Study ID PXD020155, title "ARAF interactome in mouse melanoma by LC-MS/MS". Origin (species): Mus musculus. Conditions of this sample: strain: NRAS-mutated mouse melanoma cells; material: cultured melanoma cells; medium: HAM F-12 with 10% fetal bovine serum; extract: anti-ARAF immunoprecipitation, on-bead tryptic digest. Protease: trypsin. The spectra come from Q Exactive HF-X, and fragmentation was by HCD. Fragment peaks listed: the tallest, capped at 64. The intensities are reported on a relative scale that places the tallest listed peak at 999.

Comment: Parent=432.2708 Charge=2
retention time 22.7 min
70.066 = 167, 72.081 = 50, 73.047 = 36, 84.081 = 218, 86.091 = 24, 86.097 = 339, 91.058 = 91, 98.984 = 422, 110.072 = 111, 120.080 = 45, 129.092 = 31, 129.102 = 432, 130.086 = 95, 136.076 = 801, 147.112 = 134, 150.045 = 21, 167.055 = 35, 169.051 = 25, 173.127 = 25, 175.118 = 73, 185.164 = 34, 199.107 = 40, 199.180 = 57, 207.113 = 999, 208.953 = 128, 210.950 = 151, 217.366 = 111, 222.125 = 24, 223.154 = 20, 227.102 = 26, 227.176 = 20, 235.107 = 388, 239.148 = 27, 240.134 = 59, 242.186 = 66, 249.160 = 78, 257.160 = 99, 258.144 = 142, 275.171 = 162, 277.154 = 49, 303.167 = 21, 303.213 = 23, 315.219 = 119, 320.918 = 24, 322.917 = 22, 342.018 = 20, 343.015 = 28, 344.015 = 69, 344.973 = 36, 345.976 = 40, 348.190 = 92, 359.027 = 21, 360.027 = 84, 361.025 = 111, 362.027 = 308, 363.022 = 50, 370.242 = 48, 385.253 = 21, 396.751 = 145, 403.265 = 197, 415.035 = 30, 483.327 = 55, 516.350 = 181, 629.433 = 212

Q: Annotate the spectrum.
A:
m/z 147.112: y1
m/z 275.171: y2
m/z 403.265: y3
m/z 516.350: y4
m/z 629.433: y5
m/z 315.219: y5++
m/z 396.751: y6++
m/z 235.107: b2
m/z 348.190: b3
m/z 129.102: y1-H2O
m/z 130.086: y1-NH3
m/z 257.160: y2-H2O
m/z 258.144: y2-NH3
m/z 385.253: y3-H2O
m/z 207.113: a2
m/z 199.180: int(LI-CO)
m/z 227.176: int(LI)
m/z 242.186: int(IK)
m/z 249.160: int(YL-CO)
m/z 277.154: int(YL)
m/z 370.242: int(IKQ)
m/z 483.327: int(LIKQ)
m/z 84.081: Imm-K-NH3
m/z 86.097: Imm-L/I
m/z 136.076: Imm-Y

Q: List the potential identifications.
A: AYLIKQK (very high, 99%)

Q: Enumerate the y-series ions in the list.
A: y1, y2, y3, y4, y5 and y6.

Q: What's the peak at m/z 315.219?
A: The peak at m/z 315.219 is y5++: the last 5 residues (LIKQK), charge 2+.

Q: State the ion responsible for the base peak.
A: Peak at m/z 207.113, assigned a2: the first 2 residues (AY), charge 1+, minus CO.

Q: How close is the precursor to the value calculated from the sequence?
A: m/z calculated: 432.2711. Resulting error: -0.7 ppm.